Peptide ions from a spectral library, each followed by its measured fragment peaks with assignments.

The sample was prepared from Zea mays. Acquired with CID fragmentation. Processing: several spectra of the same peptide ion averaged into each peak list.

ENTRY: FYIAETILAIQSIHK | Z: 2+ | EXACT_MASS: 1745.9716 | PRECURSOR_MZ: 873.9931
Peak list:
283.141   34 a2
284.168   15 y2
311.133   61 b2
424.216   53 b3
484.280   23 y4
495.251   31 b4
507.251   9
596.299   12 a5
608.333   12
612.341   36 y5
620.332   9
624.296   25 b5
662.374   12 y12(2+)
691.370   13
707.329   38 b6-18
718.917   23 y13(2+)
725.340   29 b6
725.420   64 y6
796.457   95 y7
820.417   27 b7-18
838.424   23 b7
865.477   11
909.539   100 y8
951.505   11 b8
1022.542   10 b9
1022.623   43 y9
1023.545   11 b9 13C
1123.671   43 y10
1252.708   20 y11
1323.746   26 y12
1436.828   7 y13
END
Assignment confidence: 99%

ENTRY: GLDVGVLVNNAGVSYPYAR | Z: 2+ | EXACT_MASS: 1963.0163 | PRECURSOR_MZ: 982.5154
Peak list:
286.134   22 b3
385.201   16 b4
442.222   30 b5
506.263   100 y4
513.295   36 a6
541.290   93 b6
626.378   29 a7
640.356   16
654.372   83 b7
669.325   44 y5
725.444   19 a8
753.440   73 b8
756.357   98 y6
839.937   19 y16(2+)
855.422   20 y7
867.482   20 b9
912.445   66 y8
973.495   18 prec-18(2+)
973.991   36 prec-17(2+)
1052.560   19 b11
1097.521   27 y10
1195.547   35
1208.647   16 b13
1211.565   61 y11
1310.633   34 y12
1423.716   25 y13
END
Assignment confidence: 99%

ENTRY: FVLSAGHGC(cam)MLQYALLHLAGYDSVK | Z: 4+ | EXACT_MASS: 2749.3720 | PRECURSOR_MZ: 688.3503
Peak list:
219.145   25 a2
247.139   16 b2
333.206   12 y3
438.236   13
466.233   13
495.249   23 y9(2+)
551.789   10 y10(2+)
608.328   10 y11(2+)
609.763   14
643.849   12 y12(2+)
645.281   14
668.316   26 y6
683.281   12
725.379   17 y13(2+)
726.017   12 y19(3+)
726.368   15
739.351   62 y7
745.022   11 y20(3+)
768.703   15 y21(3+)
789.407   10 y14(2+)
797.712   43 y22(3+)
815.322   10
826.894   14
829.403   11
835.407   100 y23(3+)
852.434   53 y8
868.425   23 y24(3+)
884.441   9
918.953   9
927.405   15
929.413   9 b9
942.378   11
989.491   50 y9
1019.994   14 y18(2+)
1056.467   9
1086.508   9
1102.574   20 y10
1130.526   9
END
Assignment confidence: 99%